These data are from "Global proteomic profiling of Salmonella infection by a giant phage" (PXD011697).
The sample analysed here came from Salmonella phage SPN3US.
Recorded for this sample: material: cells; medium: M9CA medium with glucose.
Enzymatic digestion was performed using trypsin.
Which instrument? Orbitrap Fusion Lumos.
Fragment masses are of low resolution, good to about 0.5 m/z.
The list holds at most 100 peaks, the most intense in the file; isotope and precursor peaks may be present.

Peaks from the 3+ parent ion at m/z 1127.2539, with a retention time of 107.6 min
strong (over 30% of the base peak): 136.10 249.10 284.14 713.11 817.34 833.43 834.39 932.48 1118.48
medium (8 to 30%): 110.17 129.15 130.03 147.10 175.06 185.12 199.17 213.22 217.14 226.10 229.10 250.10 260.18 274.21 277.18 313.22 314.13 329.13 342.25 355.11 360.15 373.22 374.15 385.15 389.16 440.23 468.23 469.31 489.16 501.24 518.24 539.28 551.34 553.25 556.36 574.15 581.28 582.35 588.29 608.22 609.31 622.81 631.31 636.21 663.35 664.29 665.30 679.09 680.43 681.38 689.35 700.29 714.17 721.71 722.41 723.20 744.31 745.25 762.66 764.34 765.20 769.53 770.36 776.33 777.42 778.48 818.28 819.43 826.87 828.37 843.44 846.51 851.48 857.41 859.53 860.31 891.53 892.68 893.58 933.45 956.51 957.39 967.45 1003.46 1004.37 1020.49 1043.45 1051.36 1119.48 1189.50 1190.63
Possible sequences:
  IYPDAALLVHPESPQSIVEMADAVGSTSQLIK	very strong
Chemical formula: C150H243N37O49S
Explained intensity: 37%
Bonds covered: 19 of 31
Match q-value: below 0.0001
Precursor neutral mass: 3378.740 Da
Order not fixed by the main ion series: I1-Y2, P3-D4, H10-P11, E12-M20
Explained peaks:
110.17,H immonium
136.10,Y immonium
147.10,y1
249.10,a2
260.18,y2
277.18,b2
373.22,y3
489.16,b4
501.24,y4
588.29,y5
631.31,b6
689.35,y6
744.31,b7
776.33,y7
777.42,y7+i
833.43,y8
834.39,y8+i
857.41,b8
932.48,y9
956.51,b9
1003.46,y10
1118.48,y11
1119.48,y11+i
1189.50,y12
1190.63,b11